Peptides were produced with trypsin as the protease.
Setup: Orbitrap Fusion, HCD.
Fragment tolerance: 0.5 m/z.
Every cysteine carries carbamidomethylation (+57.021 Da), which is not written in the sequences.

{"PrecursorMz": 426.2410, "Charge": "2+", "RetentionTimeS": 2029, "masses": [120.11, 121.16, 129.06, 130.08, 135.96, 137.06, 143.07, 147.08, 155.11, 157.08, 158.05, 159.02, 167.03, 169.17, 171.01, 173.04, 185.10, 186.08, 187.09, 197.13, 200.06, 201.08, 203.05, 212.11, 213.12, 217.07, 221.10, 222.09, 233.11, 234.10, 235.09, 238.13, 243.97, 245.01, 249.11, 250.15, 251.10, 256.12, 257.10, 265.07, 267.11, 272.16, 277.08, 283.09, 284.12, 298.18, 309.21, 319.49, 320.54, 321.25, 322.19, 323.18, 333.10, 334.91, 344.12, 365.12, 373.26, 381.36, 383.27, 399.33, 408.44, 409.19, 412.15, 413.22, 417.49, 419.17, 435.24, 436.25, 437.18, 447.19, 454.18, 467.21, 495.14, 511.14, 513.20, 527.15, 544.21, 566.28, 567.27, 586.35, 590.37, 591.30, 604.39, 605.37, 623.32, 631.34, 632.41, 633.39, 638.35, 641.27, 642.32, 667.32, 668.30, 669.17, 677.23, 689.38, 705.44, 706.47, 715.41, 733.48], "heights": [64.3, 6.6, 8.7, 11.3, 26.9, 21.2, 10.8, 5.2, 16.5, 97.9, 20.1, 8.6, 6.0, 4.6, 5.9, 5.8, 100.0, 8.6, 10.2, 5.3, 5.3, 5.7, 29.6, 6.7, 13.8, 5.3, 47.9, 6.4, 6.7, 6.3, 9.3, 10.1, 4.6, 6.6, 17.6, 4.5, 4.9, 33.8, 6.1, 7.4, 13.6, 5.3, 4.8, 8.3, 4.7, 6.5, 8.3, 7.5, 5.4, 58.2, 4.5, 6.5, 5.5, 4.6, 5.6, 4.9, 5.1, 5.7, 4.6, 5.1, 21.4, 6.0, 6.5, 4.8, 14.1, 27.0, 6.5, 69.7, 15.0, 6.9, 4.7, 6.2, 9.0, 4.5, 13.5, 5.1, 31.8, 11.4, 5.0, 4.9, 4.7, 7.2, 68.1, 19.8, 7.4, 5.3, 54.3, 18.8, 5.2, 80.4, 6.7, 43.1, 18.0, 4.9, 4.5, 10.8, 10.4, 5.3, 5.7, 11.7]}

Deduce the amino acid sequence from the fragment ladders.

The neutral mass of the precursor (m/z 426.2410, 2+) is 850.467 Da.

y series, read from the C-terminus, beginning at water plus a proton (19.018):
y? 155.11: +136.09 = an open gap
y? 256.12: +101.01 = T
y? 419.17: +163.05 = Y
y? 566.28: +147.11 = F
y? 667.32: +101.04 = T
From: last y ion; to: whole peptide (MH+); difference: 184.15 = maybe A + L/I, or P + S; order not shown

So far the sequence reads [184.15 Da]TFYT[136.09 Da], with masses in place of the unread parts.

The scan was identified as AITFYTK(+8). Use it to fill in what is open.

AI weighs 184.121, for the gap of 184.15.
K(+8) weighs 136.109, for the gap of 136.09.
Total: 850.468 Da calculated, 850.467 Da from the precursor.

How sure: near certain, 98%
Peaks accounted for:
120.11 imm. F
135.96 imm. Y
155.11 y1
157.08 a2
167.03 b2-H2O
185.10 b2
238.13 y2-H2O
256.12 y2
417.49 precursor-H2O(2+)
419.17 y3
566.28 y4
567.27 y4+i
667.32 y5
668.30 y5+i